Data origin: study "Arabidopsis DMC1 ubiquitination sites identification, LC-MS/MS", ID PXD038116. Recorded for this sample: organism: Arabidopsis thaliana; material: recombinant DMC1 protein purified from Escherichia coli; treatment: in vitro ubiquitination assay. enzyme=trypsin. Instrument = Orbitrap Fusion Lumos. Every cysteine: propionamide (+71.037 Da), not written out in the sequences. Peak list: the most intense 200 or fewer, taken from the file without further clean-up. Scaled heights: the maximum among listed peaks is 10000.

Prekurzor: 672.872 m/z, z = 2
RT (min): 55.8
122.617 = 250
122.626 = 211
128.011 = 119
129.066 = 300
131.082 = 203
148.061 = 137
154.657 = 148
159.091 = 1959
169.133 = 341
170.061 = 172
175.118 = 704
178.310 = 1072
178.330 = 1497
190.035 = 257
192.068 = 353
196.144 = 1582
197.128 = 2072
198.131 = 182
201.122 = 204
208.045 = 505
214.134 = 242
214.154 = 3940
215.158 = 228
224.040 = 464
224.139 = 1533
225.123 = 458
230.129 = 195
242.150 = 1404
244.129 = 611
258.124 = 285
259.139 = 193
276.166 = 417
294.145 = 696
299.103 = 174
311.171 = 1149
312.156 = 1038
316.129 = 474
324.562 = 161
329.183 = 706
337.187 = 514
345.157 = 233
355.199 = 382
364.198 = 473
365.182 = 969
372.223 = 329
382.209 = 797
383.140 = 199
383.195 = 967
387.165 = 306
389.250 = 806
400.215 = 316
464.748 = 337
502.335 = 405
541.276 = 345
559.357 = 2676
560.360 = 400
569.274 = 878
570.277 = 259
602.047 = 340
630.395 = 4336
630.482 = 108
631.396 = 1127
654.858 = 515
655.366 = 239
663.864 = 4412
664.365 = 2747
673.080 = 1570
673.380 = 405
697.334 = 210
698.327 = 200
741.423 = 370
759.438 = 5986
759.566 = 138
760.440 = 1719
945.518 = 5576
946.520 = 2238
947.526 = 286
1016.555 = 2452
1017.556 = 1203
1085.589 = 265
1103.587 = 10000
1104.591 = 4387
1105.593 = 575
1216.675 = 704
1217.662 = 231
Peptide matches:
1) QLSAWEAGILTR 99%
Modifications: none
Intensity explained: 80%
Backbone bonds with an ion: 11 of 11
Observed mass: 1343.729 Da
Residues whose order the peaks leave open: none
Matched peaks: y1 at 175.118; y2 at 276.166; y3 at 389.250; y4 at 502.335; y5 at 559.357; y6 at 630.395; y7 at 759.438; y8 at 945.518; y9 at 1016.555; y10 at 1103.587; y11 at 1216.675; b2 at 242.150; b3 at 329.183; b4 at 400.215; y2-NH3 at 259.139; y3-NH3 at 372.223; y7-H2O at 741.423; y8-NH3²⁺ at 464.748; b2-H2O at 224.139; b2-NH3 at 225.123; b3-H2O at 311.171; b3-NH3 at 312.156; b4-H2O at 382.209; b4-NH3 at 383.195; b5-NH3 at 569.274; b6-H2O at 697.334; a2 at 214.154; prec-H2O²⁺ at 663.864; internal-AG at 129.066; internal-LS at 201.122; internal-AW-CO at 230.129; internal-AW at 258.124; internal-WE at 316.129; internal-SAW at 345.157; internal-AWE at 387.165; Imm-W at 159.091; a2 13C at 215.158; y5 13C at 560.360; b5-NH3 13C at 570.277; y6 13C at 631.396; prec-H2O²⁺ 13C at 664.365; y7 13C at 760.440; y8 13C at 946.520; y8 13C2 at 947.526; y9 13C at 1017.556; y10 13C at 1104.591; y10 13C2 at 1105.593